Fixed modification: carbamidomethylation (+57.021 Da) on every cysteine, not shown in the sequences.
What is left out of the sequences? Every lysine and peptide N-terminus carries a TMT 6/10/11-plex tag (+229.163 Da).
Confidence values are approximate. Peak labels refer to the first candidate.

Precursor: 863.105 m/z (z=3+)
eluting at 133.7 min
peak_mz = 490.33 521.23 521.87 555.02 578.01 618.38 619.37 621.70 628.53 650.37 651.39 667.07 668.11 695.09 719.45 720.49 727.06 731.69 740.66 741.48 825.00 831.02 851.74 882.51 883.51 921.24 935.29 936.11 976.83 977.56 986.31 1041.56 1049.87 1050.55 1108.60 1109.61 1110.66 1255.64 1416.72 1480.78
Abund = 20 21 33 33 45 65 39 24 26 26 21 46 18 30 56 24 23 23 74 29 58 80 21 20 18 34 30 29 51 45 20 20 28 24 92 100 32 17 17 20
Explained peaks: 490.33 y(2) +NK, 618.38 y(4) +GA, 719.45 y(5) +T, 882.51 y(6) +Y, 1108.60 y(8) +PE, 555.02 y(8)++, 1255.64 y(9) +F, 628.53 y(9)++, 667.07 b(9)++, 740.66 b(10)++ +F, 935.29 b(13)++ +PEY, 1049.87 b(16)++ +TGA, 650.37 b(4)-H3PO4, 1041.56 b(7)-H2O, 731.69 b(10)-H2O++, 720.49 y(5) M+1
Candidate sequences:
1. ITHS[Phospho]PLTICFPEYTGANK (confidence 45%)
2. ITHSPLT[Phospho]ICFPEYTGANK (confidence 30%)
3. something else (confidence 25%)
The peaks do not settle the modification site.
Measured neutral mass: 2586.293 Da

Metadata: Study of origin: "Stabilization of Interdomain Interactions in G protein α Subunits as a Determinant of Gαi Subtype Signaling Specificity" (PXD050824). Derived from Homo sapiens. The enzyme used for digestion was trypsin. Instrument and fragmentation method: Orbitrap Fusion, CID. Low-resolution MS/MS; allow 0.5 m/z on fragment masses.